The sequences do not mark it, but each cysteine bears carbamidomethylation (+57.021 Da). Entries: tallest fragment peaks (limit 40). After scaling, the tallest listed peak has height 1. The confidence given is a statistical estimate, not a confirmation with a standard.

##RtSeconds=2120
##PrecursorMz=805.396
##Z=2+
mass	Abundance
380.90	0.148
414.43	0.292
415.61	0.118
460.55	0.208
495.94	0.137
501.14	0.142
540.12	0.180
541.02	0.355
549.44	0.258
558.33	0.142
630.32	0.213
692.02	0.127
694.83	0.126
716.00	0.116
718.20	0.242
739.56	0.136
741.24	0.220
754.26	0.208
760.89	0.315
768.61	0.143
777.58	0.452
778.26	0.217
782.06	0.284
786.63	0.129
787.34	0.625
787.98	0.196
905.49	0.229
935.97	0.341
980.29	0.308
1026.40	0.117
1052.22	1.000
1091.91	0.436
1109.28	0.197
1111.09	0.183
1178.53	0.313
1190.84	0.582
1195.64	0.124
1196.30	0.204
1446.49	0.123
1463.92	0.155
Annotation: {"y4": 414.43, "y5 +S": 501.14, "y6 +E": 630.32, "y7 +F": 777.58, "y8 +Q": 905.49, "y9 +F": 1052.22, "b6": 558.33, "b9 +FQF": 980.29, "b10 +E": 1109.28, "b11 +S": 1196.30, "y14-H2O(2+)": 760.89, "b6-H2O": 540.12, "b6-NH3": 541.02, "b11-H2O": 1178.53, "b14-NH3": 1446.49}
Potential peptides:
- ADTNGVFQFESPGIK (confidence 99%)
Elemental formula: C72H108N18O24
Intensity explained: 44%
Bonds covered: 6 of 14
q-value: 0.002
Taxon: Trichococcus patagoniensis
Measured neutral mass: 1608.777 Da
Order taken from the database: A1-V6, P12-K15

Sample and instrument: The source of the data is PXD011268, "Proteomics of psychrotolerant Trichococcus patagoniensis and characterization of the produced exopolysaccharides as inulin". The biological material was derived from Trichococcus patagoniensis. Sample conditions: strain: DSM 18806T; material: cells; treatment: growth at 0 °C; extract: French press lysate, in-gel tryptic digest; fraction: gel slice a. Peptides were produced with trypsin as the protease. Tandem mass spectra were obtained on LTQ Orbitrap by means of CID fragmentation. Fragment tolerance: 0.5 m/z.